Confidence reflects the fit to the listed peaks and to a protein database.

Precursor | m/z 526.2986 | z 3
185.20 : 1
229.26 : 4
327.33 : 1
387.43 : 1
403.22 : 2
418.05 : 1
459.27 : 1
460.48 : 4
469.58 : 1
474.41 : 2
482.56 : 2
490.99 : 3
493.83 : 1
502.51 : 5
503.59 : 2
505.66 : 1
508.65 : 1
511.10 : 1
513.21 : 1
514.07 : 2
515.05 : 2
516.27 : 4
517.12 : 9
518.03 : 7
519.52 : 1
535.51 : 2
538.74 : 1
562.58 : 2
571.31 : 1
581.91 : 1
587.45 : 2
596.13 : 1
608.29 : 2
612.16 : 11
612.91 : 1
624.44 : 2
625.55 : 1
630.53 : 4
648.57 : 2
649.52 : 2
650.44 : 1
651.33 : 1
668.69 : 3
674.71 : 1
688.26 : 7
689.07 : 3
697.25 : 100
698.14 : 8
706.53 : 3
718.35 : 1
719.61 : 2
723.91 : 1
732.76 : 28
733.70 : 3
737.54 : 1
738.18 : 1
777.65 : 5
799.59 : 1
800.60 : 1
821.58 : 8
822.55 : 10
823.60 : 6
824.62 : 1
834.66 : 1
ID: LAGLVHDQLQDLVR
Certainty: 99%
Modifications: none
Monoisotopic mass: 1575.8733 Da
Explained intensity: 54%
Bond coverage: 8 of 13
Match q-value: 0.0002
Observed mass: 1575.874 Da
Assigned peaks: 474.41 [b9(2+)]; 502.51 [y4]; 503.59 [y4 isotope]; 562.58 [y9(2+)]; 612.16 [y10(2+)]; 630.53 [y5]; 668.69 [y11(2+)]; 697.25 [y12(2+)]; 706.53 [b7]; 732.76 [y13(2+)]

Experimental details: Source organism: Selaginella moellendorffii. The protease used was trypsin. The instrument used was Orbitrap Fusion Lumos. Fragment tolerance: 0.5 m/z.